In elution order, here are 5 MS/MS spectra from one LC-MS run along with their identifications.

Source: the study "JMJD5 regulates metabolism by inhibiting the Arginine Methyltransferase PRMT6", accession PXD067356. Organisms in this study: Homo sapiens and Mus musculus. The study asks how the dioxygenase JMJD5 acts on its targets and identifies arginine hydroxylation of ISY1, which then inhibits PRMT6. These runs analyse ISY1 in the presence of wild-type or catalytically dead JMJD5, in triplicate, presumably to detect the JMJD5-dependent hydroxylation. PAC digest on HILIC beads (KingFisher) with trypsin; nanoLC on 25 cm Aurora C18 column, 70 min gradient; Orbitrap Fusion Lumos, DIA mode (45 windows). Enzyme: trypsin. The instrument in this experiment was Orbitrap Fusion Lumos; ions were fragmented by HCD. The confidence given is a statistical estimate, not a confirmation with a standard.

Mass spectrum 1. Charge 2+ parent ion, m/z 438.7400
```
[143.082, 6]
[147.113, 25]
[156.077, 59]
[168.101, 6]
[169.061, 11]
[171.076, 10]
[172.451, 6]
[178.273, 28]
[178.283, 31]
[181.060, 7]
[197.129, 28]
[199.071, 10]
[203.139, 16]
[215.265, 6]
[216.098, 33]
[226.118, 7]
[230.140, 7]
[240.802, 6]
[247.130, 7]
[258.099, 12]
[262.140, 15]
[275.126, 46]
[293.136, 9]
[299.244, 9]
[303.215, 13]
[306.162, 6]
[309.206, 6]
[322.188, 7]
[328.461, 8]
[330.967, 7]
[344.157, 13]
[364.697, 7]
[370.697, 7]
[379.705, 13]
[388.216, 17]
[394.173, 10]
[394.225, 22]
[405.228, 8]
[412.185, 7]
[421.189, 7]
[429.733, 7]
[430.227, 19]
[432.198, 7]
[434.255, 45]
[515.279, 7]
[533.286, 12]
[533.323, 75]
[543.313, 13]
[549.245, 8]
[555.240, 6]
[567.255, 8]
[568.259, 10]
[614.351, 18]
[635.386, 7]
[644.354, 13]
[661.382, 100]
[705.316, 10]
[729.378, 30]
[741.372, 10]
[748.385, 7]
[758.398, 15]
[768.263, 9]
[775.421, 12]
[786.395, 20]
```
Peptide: TNQVMRK (very strong, 99%)
Mods: none
Share of listed intensity explained: 41%
Order not shown by the fragments: none
Fragment ions:
```
[143.082, 6] unassigned
[147.113, 25] y1
[156.077, 59] unassigned
[168.101, 6] unassigned
[169.061, 11] unassigned
[171.076, 10] unassigned
[172.451, 6] unassigned
[178.273, 28] unassigned
[178.283, 31] unassigned
[181.060, 7] unassigned
[197.129, 28] unassigned
[199.071, 10] b2-NH3
[203.139, 16] unassigned
[215.265, 6] unassigned
[216.098, 33] b2
[226.118, 7] unassigned
[230.140, 7] unassigned
[240.802, 6] unassigned
[247.130, 7] unassigned
[258.099, 12] unassigned
[262.140, 15] unassigned
[275.126, 46] unassigned
[293.136, 9] unassigned
[299.244, 9] unassigned
[303.215, 13] y2
[306.162, 6] unassigned
[309.206, 6] unassigned
[322.188, 7] unassigned
[328.461, 8] unassigned
[330.967, 7] unassigned
[344.157, 13] b3
[364.697, 7] unassigned
[370.697, 7] unassigned
[379.705, 13] y6-NH3^2+
[388.216, 17] y6^2+
[394.173, 10] unassigned
[394.225, 22] unassigned
[405.228, 8] unassigned
[412.185, 7] unassigned
[421.189, 7] unassigned
[429.733, 7] parent-H2O^2+
[430.227, 19] parent-NH3^2+
[432.198, 7] unassigned
[434.255, 45] y3
[515.279, 7] int(QVMR)
[533.286, 12] unassigned
[533.323, 75] y4
[543.313, 13] unassigned
[549.245, 8] unassigned
[555.240, 6] unassigned
[567.255, 8] unassigned
[568.259, 10] unassigned
[614.351, 18] unassigned
[635.386, 7] unassigned
[644.354, 13] y5-NH3
[661.382, 100] y5
[705.316, 10] unassigned
[729.378, 30] unassigned
[741.372, 10] unassigned
[748.385, 7] unassigned
[758.398, 15] y6-NH3
[768.263, 9] unassigned
[775.421, 12] y6
[786.395, 20] unassigned
```

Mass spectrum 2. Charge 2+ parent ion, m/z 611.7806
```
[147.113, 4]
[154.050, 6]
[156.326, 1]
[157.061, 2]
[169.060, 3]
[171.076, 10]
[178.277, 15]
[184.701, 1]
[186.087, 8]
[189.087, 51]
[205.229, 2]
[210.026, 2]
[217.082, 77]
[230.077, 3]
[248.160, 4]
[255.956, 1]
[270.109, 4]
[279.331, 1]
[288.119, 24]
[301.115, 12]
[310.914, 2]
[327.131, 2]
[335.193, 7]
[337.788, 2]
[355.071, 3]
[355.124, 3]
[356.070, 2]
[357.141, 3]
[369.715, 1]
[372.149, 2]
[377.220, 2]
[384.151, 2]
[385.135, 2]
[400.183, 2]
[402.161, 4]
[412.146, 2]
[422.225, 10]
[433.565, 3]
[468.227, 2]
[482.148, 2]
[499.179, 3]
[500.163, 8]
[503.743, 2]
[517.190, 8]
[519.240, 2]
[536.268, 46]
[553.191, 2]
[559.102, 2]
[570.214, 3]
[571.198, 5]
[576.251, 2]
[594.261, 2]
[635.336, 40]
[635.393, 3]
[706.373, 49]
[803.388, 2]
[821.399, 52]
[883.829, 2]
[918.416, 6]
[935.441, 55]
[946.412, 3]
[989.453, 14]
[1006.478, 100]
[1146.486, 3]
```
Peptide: SEANDAVNSSTK (very strong, 99%)
Mods: none
Share of listed intensity explained: 87%
Order not shown by the fragments: S1-E2
Fragment ions:
```
[147.113, 4] y1
[154.050, 6] unassigned
[156.326, 1] unassigned
[157.061, 2] unassigned
[169.060, 3] unassigned
[171.076, 10] unassigned
[178.277, 15] unassigned
[184.701, 1] unassigned
[186.087, 8] int(AN)
[189.087, 51] a2
[205.229, 2] unassigned
[210.026, 2] unassigned
[217.082, 77] b2
[230.077, 3] int(ND)
[248.160, 4] y2
[255.956, 1] unassigned
[270.109, 4] b3-H2O
[279.331, 1] unassigned
[288.119, 24] b3
[301.115, 12] int(AND)
[310.914, 2] unassigned
[327.131, 2] unassigned
[335.193, 7] y3
[337.788, 2] unassigned
[355.071, 3] unassigned
[355.124, 3] unassigned
[356.070, 2] unassigned
[357.141, 3] unassigned
[369.715, 1] unassigned
[372.149, 2] int(ANDA)
[377.220, 2] unassigned
[384.151, 2] b4-H2O
[385.135, 2] b4-NH3
[400.183, 2] int(NDAV)
[402.161, 4] b4
[412.146, 2] unassigned
[422.225, 10] y4
[433.565, 3] unassigned
[468.227, 2] y9^2+
[482.148, 2] unassigned
[499.179, 3] b5-H2O
[500.163, 8] b5-NH3
[503.743, 2] y10^2+
[517.190, 8] b5
[519.240, 2] y5-NH3
[536.268, 46] y5
[553.191, 2] unassigned
[559.102, 2] unassigned
[570.214, 3] b6-H2O
[571.198, 5] b6-NH3
[576.251, 2] unassigned
[594.261, 2] unassigned
[635.336, 40] y6
[635.393, 3] unassigned
[706.373, 49] y7
[803.388, 2] y8-H2O
[821.399, 52] y8
[883.829, 2] unassigned
[918.416, 6] y9-NH3
[935.441, 55] y9
[946.412, 3] unassigned
[989.453, 14] y10-NH3
[1006.478, 100] y10
[1146.486, 3] unassigned
```

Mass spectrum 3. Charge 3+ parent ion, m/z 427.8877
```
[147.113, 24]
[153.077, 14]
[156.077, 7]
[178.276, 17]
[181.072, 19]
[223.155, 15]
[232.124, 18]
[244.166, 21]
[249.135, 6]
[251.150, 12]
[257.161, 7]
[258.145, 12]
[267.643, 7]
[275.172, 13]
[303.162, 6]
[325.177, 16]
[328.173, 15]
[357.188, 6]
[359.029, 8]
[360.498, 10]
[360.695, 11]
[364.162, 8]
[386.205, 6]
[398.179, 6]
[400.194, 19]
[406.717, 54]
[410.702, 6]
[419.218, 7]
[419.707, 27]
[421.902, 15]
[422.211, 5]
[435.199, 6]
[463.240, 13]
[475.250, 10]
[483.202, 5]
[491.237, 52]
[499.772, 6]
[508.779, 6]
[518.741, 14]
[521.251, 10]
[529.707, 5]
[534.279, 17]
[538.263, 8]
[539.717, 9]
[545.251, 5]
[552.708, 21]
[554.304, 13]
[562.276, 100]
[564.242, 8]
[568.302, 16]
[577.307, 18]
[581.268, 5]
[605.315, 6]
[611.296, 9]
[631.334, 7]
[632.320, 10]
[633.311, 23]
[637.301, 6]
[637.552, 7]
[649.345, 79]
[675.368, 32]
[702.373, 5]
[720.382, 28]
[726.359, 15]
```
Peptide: NRGYAASC[Carbamidomethyl]RVK (very strong, 99%)
Mods: carbamidomethylation on C8
Share of listed intensity explained: 44%
Order not shown by the fragments: N1-G3, S7-R9
Fragment ions:
```
[147.113, 24] y1
[153.077, 14] unassigned
[156.077, 7] b3-NH3^2+
[178.276, 17] unassigned
[181.072, 19] unassigned
[223.155, 15] unassigned
[232.124, 18] unassigned
[244.166, 21] unassigned
[249.135, 6] unassigned
[251.150, 12] unassigned
[257.161, 7] unassigned
[258.145, 12] unassigned
[267.643, 7] unassigned
[275.172, 13] unassigned
[303.162, 6] unassigned
[325.177, 16] y5^2+
[328.173, 15] b3
[357.188, 6] unassigned
[359.029, 8] unassigned
[360.498, 10] unassigned
[360.695, 11] y6^2+
[364.162, 8] unassigned
[386.205, 6] unassigned
[398.179, 6] unassigned
[400.194, 19] unassigned
[406.717, 54] unassigned
[410.702, 6] unassigned
[419.218, 7] unassigned
[419.707, 27] unassigned
[421.902, 15] unassigned
[422.211, 5] parent-NH3^3+
[435.199, 6] unassigned
[463.240, 13] a4
[475.250, 10] unassigned
[483.202, 5] unassigned
[491.237, 52] b4
[499.772, 6] unassigned
[508.779, 6] unassigned
[518.741, 14] b9^2+
[521.251, 10] unassigned
[529.707, 5] unassigned
[534.279, 17] a5
[538.263, 8] unassigned
[539.717, 9] unassigned
[545.251, 5] b5-NH3
[552.708, 21] unassigned
[554.304, 13] unassigned
[562.276, 100] b5
[564.242, 8] unassigned
[568.302, 16] unassigned
[577.307, 18] unassigned
[581.268, 5] unassigned
[605.315, 6] a6
[611.296, 9] unassigned
[631.334, 7] y5-H2O
[632.320, 10] y5-NH3
[633.311, 23] b6
[637.301, 6] unassigned
[637.552, 7] unassigned
[649.345, 79] y5
[675.368, 32] unassigned
[702.373, 5] y6-H2O
[720.382, 28] y6
[726.359, 15] unassigned
```

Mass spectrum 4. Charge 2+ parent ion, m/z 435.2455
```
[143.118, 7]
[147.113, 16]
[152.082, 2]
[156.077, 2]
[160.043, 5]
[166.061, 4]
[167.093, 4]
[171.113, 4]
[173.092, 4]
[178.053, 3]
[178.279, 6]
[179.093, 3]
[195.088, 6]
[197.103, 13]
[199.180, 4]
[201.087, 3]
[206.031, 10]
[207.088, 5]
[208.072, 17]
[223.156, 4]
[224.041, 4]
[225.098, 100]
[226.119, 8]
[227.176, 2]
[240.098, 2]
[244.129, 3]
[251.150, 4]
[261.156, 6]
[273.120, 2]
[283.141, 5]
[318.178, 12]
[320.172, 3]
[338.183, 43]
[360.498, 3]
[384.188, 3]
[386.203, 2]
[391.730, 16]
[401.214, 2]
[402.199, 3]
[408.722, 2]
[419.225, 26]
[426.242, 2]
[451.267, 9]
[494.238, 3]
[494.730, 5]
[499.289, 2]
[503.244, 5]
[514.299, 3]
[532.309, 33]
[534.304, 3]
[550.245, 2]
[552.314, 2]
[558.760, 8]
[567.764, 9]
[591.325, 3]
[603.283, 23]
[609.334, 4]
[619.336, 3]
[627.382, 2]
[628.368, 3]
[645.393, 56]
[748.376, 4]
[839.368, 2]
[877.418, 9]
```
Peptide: SHIITGNK (very strong, 99%)
Mods: none
Share of listed intensity explained: 68%
Order not shown by the fragments: none
Fragment ions:
```
[143.118, 7] unassigned
[147.113, 16] y1
[152.082, 2] unassigned
[156.077, 2] unassigned
[160.043, 5] unassigned
[166.061, 4] unassigned
[167.093, 4] unassigned
[171.113, 4] unassigned
[173.092, 4] unassigned
[178.053, 3] unassigned
[178.279, 6] unassigned
[179.093, 3] unassigned
[195.088, 6] unassigned
[197.103, 13] a2
[199.180, 4] int(II-CO)
[201.087, 3] unassigned
[206.031, 10] unassigned
[207.088, 5] b2-H2O
[208.072, 17] unassigned
[223.156, 4] int(HI-CO)
[224.041, 4] unassigned
[225.098, 100] b2
[226.119, 8] unassigned
[227.176, 2] int(II)
[240.098, 2] unassigned
[244.129, 3] y2-NH3
[251.150, 4] int(HI)
[261.156, 6] y2
[273.120, 2] int(TGN)
[283.141, 5] unassigned
[318.178, 12] y3
[320.172, 3] b3-H2O
[338.183, 43] b3
[360.498, 3] unassigned
[384.188, 3] unassigned
[386.203, 2] int(ITGN)
[391.730, 16] y7^2+
[401.214, 2] y4-H2O
[402.199, 3] y4-NH3
[408.722, 2] unassigned
[419.225, 26] y4
[426.242, 2] parent-H2O^2+
[451.267, 9] b4
[494.238, 3] unassigned
[494.730, 5] unassigned
[499.289, 2] unassigned
[503.244, 5] unassigned
[514.299, 3] y5-H2O
[532.309, 33] y5
[534.304, 3] b5-H2O
[550.245, 2] unassigned
[552.314, 2] b5
[558.760, 8] unassigned
[567.764, 9] unassigned
[591.325, 3] b6-H2O
[603.283, 23] unassigned
[609.334, 4] b6
[619.336, 3] unassigned
[627.382, 2] y6-H2O
[628.368, 3] y6-NH3
[645.393, 56] y6
[748.376, 4] unassigned
[839.368, 2] unassigned
[877.418, 9] unassigned
```

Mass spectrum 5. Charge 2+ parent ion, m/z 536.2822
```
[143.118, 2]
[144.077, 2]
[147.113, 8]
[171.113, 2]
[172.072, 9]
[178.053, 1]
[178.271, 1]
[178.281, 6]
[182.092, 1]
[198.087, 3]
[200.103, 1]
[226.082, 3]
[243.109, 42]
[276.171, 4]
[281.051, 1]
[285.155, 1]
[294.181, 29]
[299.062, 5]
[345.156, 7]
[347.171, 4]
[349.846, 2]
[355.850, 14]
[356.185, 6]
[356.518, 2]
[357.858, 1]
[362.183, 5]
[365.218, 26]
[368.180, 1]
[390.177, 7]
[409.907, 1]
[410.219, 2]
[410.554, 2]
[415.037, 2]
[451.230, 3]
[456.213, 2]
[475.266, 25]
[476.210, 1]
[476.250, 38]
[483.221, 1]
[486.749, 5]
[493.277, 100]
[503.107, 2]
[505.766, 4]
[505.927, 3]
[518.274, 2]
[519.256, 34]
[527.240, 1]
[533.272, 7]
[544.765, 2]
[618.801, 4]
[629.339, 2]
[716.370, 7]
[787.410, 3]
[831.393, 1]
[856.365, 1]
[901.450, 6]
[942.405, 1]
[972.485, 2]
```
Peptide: VANASYYRK (strong, 90%)
Mods: none
Share of listed intensity explained: 9%
Order not shown by the fragments: Y6-R8
Fragment ions:
```
[143.118, 2] a2
[144.077, 2] unassigned
[147.113, 8] y1
[171.113, 2] b2
[172.072, 9] unassigned
[178.053, 1] unassigned
[178.271, 1] unassigned
[178.281, 6] unassigned
[182.092, 1] unassigned
[198.087, 3] unassigned
[200.103, 1] unassigned
[226.082, 3] unassigned
[243.109, 42] unassigned
[276.171, 4] unassigned
[281.051, 1] unassigned
[285.155, 1] b3
[294.181, 29] unassigned
[299.062, 5] unassigned
[345.156, 7] unassigned
[347.171, 4] unassigned
[349.846, 2] unassigned
[355.850, 14] unassigned
[356.185, 6] unassigned
[356.518, 2] unassigned
[357.858, 1] unassigned
[362.183, 5] unassigned
[365.218, 26] unassigned
[368.180, 1] unassigned
[390.177, 7] unassigned
[409.907, 1] unassigned
[410.219, 2] unassigned
[410.554, 2] unassigned
[415.037, 2] unassigned
[451.230, 3] y7^2+
[456.213, 2] unassigned
[475.266, 25] unassigned
[476.210, 1] unassigned
[476.250, 38] unassigned
[483.221, 1] unassigned
[486.749, 5] y8^2+
[493.277, 100] unassigned
[503.107, 2] unassigned
[505.766, 4] unassigned
[505.927, 3] unassigned
[518.274, 2] unassigned
[519.256, 34] unassigned
[527.240, 1] unassigned
[533.272, 7] unassigned
[544.765, 2] unassigned
[618.801, 4] unassigned
[629.339, 2] y4
[716.370, 7] y5
[787.410, 3] y6
[831.393, 1] unassigned
[856.365, 1] unassigned
[901.450, 6] y7
[942.405, 1] unassigned
[972.485, 2] y8
```